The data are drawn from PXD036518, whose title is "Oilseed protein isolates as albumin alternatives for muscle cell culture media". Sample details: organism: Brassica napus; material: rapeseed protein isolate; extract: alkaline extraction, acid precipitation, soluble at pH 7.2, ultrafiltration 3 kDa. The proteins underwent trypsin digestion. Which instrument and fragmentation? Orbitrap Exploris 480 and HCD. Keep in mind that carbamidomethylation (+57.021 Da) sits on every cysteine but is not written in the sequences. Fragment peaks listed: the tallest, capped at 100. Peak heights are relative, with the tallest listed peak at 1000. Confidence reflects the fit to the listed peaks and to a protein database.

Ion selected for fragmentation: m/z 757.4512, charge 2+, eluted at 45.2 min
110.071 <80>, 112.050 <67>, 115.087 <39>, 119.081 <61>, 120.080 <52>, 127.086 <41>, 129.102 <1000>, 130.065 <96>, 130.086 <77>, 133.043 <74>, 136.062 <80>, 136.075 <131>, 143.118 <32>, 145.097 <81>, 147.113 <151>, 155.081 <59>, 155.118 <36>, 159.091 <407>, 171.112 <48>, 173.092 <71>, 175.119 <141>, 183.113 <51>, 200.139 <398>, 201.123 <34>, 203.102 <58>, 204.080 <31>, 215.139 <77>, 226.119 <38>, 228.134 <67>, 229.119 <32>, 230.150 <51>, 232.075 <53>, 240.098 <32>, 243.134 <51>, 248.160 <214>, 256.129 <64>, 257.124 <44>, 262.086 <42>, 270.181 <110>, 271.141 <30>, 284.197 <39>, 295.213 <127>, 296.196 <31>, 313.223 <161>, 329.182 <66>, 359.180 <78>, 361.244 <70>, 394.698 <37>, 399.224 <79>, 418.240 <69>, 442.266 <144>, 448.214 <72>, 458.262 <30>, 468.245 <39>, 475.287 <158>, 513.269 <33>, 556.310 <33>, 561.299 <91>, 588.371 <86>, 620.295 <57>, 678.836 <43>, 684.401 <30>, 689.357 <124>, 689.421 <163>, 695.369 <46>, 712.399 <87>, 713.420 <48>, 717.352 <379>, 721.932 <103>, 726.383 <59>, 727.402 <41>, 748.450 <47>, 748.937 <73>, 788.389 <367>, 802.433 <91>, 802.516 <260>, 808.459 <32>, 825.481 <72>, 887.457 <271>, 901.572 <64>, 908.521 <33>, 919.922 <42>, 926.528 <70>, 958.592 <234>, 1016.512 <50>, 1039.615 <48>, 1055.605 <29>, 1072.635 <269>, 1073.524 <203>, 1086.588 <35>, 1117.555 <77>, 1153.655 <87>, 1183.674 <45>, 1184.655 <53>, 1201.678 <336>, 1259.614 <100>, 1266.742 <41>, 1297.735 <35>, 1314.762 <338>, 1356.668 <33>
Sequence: AKLENGVLTINLTK
Assignment confidence: 0.99
Not ruled out: nothing close
Mods: none
Formula: C67H120N18O21
Monoisotopic mass: 1512.8875 Da
Precursor error: +0.2 ppm
Intensity explained: 54%
Bond coverage: 13 of 13
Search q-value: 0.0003
Measured neutral mass: 1512.888 Da
Order taken from the database: none
Identified fragments:
  129.102 y1-H2O
  130.086 y1-NH3
  147.113 y1
  183.113 b2-NH3
  200.139 b2
  215.139 internal-LT
  228.134 internal-IN
  230.150 y2-H2O
  243.134 internal-LE
  248.160 y2
  270.181 internal-GVL
  271.141 internal-NGV
  295.213 b3-H2O
  296.196 b3-NH3
  313.223 b3
  329.182 internal-TIN
  361.244 y3
  442.266 b4
  458.262 y4-NH3
  475.287 y4
  556.310 b5
  588.371 y5
  684.401 b13++
  689.421 y6
  695.369 b7-NH3
  712.399 b7
  713.420 y13-NH3++
  721.932 y13++
  748.450 p-H2O++
  748.937 p-NH3++
  808.459 b8-NH3
  825.481 b8
  901.572 y8
  908.521 b9-H2O
  926.528 b9
  958.592 y9
  1039.615 b10
  1055.605 y10-NH3
  1072.635 y10
  1153.655 b11
  1183.674 y11-H2O
  1184.655 y11-NH3
  1201.678 y11
  1266.742 b12
  1297.735 y12-NH3
  1314.762 y12
Looks chimeric with: ATTCSQSNYWWVAPSDKDR, 3+, precursor 758.01. Ions: b2 173.092, y1 175.119, y3 418.240, y5 620.295, y6 717.352, y7 788.389, y8 887.457, y10 1259.614